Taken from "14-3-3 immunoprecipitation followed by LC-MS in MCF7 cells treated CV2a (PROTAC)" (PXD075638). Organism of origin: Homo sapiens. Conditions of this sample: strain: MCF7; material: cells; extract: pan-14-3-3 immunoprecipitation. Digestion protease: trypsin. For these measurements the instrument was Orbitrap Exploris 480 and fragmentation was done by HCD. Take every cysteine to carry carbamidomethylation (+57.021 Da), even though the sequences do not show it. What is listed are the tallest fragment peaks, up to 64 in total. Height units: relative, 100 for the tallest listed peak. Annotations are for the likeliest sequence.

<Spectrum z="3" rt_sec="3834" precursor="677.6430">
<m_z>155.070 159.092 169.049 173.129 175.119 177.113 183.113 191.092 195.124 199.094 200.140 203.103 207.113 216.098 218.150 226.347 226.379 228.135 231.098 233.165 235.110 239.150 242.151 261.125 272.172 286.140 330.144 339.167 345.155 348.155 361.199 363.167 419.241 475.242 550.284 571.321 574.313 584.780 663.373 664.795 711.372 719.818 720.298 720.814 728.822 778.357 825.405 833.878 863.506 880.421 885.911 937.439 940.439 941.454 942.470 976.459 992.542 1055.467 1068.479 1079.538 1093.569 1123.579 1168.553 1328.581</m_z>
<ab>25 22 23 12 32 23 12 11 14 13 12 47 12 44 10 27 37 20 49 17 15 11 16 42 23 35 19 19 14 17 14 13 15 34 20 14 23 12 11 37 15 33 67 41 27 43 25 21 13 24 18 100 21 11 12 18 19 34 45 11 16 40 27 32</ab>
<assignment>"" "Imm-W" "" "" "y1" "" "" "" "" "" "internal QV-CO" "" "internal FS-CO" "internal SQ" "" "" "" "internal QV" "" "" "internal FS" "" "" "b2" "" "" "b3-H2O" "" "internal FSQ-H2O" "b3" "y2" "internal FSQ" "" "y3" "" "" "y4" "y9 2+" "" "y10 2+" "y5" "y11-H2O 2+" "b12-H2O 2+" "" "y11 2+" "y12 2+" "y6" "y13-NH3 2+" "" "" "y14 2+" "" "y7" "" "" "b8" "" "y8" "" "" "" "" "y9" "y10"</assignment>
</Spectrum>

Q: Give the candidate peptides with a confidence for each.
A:
* (ac)-AFSQVQCLDDNHVNWR, 99%

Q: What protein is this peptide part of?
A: Protein FAM83G (FAM83G, A6ND36), residues 2 to 17.

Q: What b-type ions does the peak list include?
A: b2, b3 and b8.

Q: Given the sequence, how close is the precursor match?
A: Calculated m/z 677.6428 implies an error of +0.4 ppm.